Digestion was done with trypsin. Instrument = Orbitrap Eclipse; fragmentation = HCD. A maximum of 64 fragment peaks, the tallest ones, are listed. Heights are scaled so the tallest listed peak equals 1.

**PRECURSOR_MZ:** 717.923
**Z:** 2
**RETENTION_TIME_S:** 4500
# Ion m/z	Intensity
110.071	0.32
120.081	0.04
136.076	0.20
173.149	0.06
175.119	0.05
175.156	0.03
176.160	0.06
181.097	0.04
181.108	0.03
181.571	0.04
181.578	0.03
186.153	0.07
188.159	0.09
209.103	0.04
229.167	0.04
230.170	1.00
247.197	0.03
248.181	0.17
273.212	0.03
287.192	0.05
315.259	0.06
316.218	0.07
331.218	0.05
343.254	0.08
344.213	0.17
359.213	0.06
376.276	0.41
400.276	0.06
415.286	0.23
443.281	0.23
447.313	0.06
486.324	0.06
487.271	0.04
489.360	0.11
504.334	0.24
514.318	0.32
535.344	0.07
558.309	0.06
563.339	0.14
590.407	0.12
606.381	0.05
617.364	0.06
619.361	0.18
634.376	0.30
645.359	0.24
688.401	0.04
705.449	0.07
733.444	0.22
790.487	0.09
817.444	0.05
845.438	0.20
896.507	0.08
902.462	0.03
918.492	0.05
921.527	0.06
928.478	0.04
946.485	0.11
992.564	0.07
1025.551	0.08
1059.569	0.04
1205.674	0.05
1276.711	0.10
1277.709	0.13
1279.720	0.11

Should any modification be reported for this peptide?
Yes, the peptide has a TMT 6/10/11-plex tag on the N-terminus and a TMT 6/10/11-plex tag on K10.

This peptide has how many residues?
Its length is 10 residues.

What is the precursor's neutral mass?
1433.831 Da, obtained as 2 × (m/z − 1.00728).

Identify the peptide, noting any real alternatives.
[TMT6plex]-GGVAMAETLK[TMT6plex] - 99%

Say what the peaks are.
230.170 = tag ion, 287.192 = b1, 316.218 = a2, 344.213 = b2, 376.276 = y1, 415.286 = a3, 443.281 = b3, 486.324 = a4, 489.360 = y2, 514.318 = b4, 590.407 = y3, 617.364 = a5, 645.359 = b5, 790.487 = y5, 817.444 = a7, 845.438 = b7, 918.492 = a8, 921.527 = y6, 928.478 = b8-H2O, 946.485 = b8, 992.564 = y7, 1059.569 = b9

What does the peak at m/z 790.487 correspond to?
That's y5 at m/z 790.487, in other words the last 5 residues (AETLK), charge 1+.

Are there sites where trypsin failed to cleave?
Missed sites: 0.

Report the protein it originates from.
Ran GTPase-activating protein 1 (Rangap1, P46061), residues 252 to 261.

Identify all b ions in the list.
b1, b2, b3, b4, b5, b7, b8 and b9.